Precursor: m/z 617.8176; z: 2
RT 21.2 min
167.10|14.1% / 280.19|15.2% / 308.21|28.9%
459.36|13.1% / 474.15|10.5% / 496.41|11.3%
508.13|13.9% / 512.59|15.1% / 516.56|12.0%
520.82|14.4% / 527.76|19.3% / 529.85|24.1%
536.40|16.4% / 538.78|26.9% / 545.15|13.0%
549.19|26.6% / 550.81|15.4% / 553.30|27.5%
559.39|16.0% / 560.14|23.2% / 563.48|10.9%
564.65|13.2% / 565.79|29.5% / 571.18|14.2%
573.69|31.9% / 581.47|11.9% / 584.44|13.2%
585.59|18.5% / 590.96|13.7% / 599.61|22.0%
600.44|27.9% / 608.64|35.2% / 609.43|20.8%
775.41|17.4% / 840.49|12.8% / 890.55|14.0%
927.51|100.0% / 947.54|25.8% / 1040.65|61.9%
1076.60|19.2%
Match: H(+57.02)LSSAHAELGR (60%) or (+57.02)-HLSSAHAELGR (30%)
The doubt is over which residue is modified.
Measured neutral mass: 1233.621 Da
Peak annotations, taking the likeliest candidate: 167.10 = a1, 280.19 = a2, 308.21 = b2, 474.15 = y4, 520.82 = y10^2+, 545.15 = y5, 553.30 = b5, 608.64 = prec-18^2+, 840.49 = y8, 890.55 = b8, 927.51 = y9, 1040.65 = y10

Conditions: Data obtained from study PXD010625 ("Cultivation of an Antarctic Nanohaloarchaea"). The sample: run type: fraction series; organism: Candidatus Nanohaloarchaeum antarcticus with Halorubrum lacusprofundi (enrichment co-culture); material: cells (whole cell protein extract); extract: SDS-PAGE gel slice, in-gel trypsin digest; fraction: gel slice 175-315 kDa. The digest was prepared with trypsin. The instrument used was Orbitrap Fusion Lumos. Fragment m/z values are accurate only to about 0.5.